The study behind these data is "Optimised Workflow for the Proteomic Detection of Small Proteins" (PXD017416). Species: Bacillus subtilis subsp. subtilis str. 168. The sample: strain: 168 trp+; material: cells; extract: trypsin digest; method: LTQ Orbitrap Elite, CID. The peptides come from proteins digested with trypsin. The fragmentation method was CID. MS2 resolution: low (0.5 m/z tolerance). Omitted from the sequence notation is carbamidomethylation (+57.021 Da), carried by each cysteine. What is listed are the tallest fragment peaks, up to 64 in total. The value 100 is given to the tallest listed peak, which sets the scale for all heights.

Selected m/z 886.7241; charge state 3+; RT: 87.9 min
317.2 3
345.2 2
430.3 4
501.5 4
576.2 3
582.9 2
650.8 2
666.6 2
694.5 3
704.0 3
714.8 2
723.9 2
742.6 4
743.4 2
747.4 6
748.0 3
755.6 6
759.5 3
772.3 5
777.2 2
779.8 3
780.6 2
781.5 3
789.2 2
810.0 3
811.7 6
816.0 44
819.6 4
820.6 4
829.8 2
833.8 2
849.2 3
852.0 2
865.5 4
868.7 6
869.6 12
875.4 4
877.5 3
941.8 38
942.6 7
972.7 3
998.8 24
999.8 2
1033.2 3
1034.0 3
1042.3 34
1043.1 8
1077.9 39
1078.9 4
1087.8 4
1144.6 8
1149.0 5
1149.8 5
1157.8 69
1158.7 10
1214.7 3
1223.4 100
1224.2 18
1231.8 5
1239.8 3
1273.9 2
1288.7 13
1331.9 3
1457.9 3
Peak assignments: [(317.2, "a3"), (345.2, "b3"), (576.2, "b5"), (704.0, "y11++"), (747.4, "y12++"), (777.2, "b7"), (816.0, "y20+++"), (941.8, "y15++"), (998.8, "y16++"), (1042.3, "y17++"), (1077.9, "y18++"), (1157.8, "y19++"), (1223.4, "y20++")]
Call: NVMCASNPYQSEIHSEVYEWSK
Conf.: confident, 99%
Mods: only the fixed ones; Chemical formula: C115H168N30O39S2; Calculated mass: 2657.1526 Da; Precursor error: -0.8 ppm; Matched intensity: 62%; Bonds covered: 8 of 21; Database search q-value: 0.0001